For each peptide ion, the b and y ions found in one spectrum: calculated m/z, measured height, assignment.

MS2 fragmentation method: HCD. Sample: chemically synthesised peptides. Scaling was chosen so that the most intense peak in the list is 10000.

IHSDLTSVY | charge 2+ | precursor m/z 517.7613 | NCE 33
[182.081] 10000 "y1"
[251.150] 1899 "b2"
[281.150] 900 "y2"
[338.182] 600 "b3"
[427.224] 300 "b8 2+"
[453.209] 1899 "b4"
[566.293] 2200 "b5"
[667.341] 1000 "b6"
[754.373] 2400 "b7"
[853.441] 1000 "b8"

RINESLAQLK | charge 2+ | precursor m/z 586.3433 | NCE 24
[147.113] 3000 "y1"
[260.197] 3601 "y2"
[388.255] 800 "y3"
[392.719] 1200 "b7 2+"
[456.749] 1801 "b8 2+"
[459.293] 1200 "y4"
[513.278] 2600 "b4"
[659.409] 1100 "y6"
[713.394] 2400 "b6"
[784.431] 3799 "b7"
[912.490] 10000 "b8"
[1025.574] 7500 "b9"

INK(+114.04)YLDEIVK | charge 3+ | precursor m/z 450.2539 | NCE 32
[147.113] 4600 "y1"
[228.134] 2200 "b2"
[235.640] 500 "b3 2+"
[246.181] 5801 "y2"
[358.713] 200 "y6 2+"
[359.265] 2600 "y3"
[470.272] 2300 "b3"
[488.308] 3601 "y4"
[561.314] 1500 "y8 2+"
[603.335] 10000 "y5"
[618.335] 400 "y9 2+"
[633.336] 1700 "b4"
[716.419] 5200 "y6"
[879.482] 4299 "y7"
[990.489] 300 "b7"
[1121.620] 100 "y8"

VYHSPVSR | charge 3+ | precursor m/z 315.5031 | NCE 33
[175.119] 5200 "y1"
[229.640] 600 "y4 2+"
[262.151] 3899 "y2"
[341.685] 1500 "y6 2+"
[361.219] 2100 "y3"
[400.198] 1100 "b3"
[458.272] 7700 "y4"
[487.230] 400 "b4"
[545.304] 10000 "y5"
[682.363] 400 "y6"